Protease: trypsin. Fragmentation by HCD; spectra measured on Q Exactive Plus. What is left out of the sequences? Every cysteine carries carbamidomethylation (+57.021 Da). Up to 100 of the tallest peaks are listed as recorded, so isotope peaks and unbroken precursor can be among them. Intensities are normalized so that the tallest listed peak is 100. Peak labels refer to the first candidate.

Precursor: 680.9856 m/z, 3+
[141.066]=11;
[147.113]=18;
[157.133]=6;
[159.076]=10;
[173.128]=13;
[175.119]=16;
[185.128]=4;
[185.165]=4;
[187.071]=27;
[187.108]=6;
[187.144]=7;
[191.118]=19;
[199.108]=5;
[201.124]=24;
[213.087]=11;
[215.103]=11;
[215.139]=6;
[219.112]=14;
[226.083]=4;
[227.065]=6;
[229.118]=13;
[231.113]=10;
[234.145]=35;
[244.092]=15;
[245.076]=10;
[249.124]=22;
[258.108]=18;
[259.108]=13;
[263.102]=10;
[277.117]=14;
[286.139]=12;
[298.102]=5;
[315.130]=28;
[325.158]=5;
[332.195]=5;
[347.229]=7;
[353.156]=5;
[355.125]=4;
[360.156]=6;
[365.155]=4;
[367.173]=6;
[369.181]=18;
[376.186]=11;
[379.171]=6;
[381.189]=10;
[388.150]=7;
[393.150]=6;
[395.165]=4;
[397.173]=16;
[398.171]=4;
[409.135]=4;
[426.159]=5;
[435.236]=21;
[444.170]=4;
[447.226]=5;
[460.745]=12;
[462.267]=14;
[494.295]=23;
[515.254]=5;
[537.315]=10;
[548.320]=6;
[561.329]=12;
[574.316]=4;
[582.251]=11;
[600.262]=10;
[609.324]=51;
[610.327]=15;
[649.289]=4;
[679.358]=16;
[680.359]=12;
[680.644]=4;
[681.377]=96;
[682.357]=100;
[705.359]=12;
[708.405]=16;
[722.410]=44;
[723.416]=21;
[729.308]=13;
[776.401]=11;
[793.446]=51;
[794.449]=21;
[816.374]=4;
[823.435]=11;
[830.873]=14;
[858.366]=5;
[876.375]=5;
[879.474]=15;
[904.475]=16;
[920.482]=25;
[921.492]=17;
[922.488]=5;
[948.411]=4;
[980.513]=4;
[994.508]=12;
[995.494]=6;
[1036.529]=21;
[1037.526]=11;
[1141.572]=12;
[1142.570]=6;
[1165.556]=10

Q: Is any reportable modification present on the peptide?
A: No.

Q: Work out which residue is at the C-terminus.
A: Lysine (K)

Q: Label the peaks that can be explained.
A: y1+ (147.113), y2+ (234.145), y3+ (347.229), y4+ (494.295), y5+ (609.324), y6+ (722.410), y7+ (793.446), y9+ (1036.529), b2+ (187.071), b3+ (315.130), b4+ (444.170), b6+ (600.262), b7+ (729.308), b8+ (876.375), y8-NH3+ (904.475), b3-NH3+ (298.102), b4-H2O+ (426.159), b6-H2O+ (582.251), b8-H2O+ (858.366), a2+ (159.076), internal-EGV (286.139), internal-VEF (376.186), internal-AIDF (447.226), y5+ M+1 (610.327), y6+ M+1 (723.416), y7+ M+1 (794.449), y9+ M+1 (1037.526)

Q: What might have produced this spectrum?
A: GEQEGVEFEDQAIDFLSK
Confidence: 99%

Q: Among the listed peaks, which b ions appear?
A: b2, b3, b4, b6, b7 and b8.

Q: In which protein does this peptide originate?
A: RuvB-like helicase (GL50803_0017565, A8BU40, Giardia intestinalis), residues 366 to 383.

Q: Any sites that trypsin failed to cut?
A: Missed cleavages: none.